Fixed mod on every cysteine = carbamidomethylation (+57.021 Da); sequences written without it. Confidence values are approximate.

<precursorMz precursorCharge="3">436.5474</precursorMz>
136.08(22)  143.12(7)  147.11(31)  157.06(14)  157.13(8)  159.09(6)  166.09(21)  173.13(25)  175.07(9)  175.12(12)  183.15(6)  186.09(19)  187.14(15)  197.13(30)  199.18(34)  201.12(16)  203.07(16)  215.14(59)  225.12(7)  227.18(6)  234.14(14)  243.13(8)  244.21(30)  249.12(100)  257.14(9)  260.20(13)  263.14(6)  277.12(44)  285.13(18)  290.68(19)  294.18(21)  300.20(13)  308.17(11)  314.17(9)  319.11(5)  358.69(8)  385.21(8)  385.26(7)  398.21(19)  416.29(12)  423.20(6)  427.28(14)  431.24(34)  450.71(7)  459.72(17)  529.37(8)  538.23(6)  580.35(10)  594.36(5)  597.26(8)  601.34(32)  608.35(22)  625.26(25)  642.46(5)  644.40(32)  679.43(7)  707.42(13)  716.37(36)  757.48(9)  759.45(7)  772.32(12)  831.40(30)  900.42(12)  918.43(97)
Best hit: FEISDDGLHFK
Confidence in the match: almost certain
Mods: none | Chemical formula: C60H86N14O19 | Monoisotopic mass: 1306.6194 Da | Mass error: +0.8 ppm | Explained intensity: 41% | Cleavages seen: 8 of 10 | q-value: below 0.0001 | From protein: Uncharacterized protein (EHI_011850, C4LTI1) | Organism: Entamoeba histolytica | Observed mass: 1306.620 Da
Peak labels: 147.11 (y1), 249.12 (a2), 277.12 (b2), 294.18 (y2), 308.17 (GLH internal), 358.69 (y6++), 423.20 (DGLH internal), 431.24 (y3), 450.71 (y8-H2O++), 459.72 (y8++), 601.34 (y5), 716.37 (y6), 831.40 (y7), 900.42 (y8-H2O), 918.43 (y8)

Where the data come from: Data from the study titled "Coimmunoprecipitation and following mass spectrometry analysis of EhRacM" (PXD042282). Taxonomy: Entamoeba histolytica HM-1:IMSS. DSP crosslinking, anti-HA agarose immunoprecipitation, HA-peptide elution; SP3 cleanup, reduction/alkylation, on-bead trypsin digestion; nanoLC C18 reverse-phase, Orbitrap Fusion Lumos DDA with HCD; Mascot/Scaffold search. Sample details: strain: HM-1:IMSS; material: trophozoites; genotype: empty vector (pEhEx-HA mock); treatment: DSP crosslinking; medium: BIS medium; extract: anti-HA co-immunoprecipitation eluate. Digestion protease: trypsin. Instrument: Orbitrap Fusion Lumos.